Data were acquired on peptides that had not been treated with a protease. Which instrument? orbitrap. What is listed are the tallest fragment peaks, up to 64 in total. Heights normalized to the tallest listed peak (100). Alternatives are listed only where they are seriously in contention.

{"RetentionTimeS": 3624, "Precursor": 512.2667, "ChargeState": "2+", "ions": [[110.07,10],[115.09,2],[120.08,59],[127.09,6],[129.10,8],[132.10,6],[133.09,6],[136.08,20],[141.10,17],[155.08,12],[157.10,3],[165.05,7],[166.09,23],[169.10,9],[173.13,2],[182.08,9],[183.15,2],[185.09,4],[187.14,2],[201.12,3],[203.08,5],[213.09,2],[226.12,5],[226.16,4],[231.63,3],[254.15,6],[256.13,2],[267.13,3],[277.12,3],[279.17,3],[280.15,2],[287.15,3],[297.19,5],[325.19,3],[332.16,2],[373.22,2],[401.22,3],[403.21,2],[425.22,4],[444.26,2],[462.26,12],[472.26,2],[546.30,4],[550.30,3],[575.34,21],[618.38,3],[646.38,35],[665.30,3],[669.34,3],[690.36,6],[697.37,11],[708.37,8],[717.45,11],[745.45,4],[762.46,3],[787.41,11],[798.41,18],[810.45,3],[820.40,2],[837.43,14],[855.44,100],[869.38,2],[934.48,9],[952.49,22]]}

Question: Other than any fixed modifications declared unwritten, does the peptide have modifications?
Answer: None to report.

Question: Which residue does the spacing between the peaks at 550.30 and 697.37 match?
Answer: A residue mass of 147.07, that of phenylalanine (F), matches the observed gap of 147.07.

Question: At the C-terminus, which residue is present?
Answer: Phenylalanine [F].

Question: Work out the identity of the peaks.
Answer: 166.09 is y1 +F, 550.30 is y4 +RVE, 697.37 is y5 +F, 798.41 is y6 +T, 855.44 is y7 +G, 952.49 is y8 +P, 169.10 is b2 +AP, 226.12 is b3 +G, 277.12 is y2-18, 837.43 is y7-18, 934.48 is y8-18, 141.10 is a2, 127.09 is internal PG-28, 155.08 is internal PG, 256.13 is internal PGT, 120.08 is immonium F

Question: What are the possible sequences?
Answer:
* APGTFRVEF [0.99]
Further peaks fit a co-eluting peptide: RPAHLAVFL [z=2] - 132.10 is y1, 279.17 is y2, 462.26 is b4, 575.34 is b5, 646.38 is b6, 745.45 is b7